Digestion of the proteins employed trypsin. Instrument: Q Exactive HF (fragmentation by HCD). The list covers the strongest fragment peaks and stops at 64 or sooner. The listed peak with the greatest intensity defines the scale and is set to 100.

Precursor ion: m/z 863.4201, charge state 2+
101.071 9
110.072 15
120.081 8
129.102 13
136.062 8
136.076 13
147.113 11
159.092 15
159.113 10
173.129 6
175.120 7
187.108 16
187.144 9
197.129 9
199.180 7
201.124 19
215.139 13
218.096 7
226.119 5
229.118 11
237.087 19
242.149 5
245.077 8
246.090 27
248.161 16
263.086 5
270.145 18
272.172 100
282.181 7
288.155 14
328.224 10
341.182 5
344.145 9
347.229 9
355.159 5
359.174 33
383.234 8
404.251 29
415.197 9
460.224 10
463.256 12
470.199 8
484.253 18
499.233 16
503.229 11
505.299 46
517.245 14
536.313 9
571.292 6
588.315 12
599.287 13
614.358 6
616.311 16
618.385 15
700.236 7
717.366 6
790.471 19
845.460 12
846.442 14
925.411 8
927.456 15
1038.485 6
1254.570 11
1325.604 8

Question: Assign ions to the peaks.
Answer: y1 = 175.120, y2 = 272.172, y4 = 484.253, y5 = 599.287, y7 = 925.411, y8 = 1038.485, y10 = 1254.570, y11 = 1325.604, b2 = 187.108, b3 = 288.155, b3-H2O = 270.145, b4-H2O = 383.234, a2 = 159.113, imm Y = 136.076

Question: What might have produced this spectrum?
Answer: SVTIASEIYYDPDPR
Conf.: near certain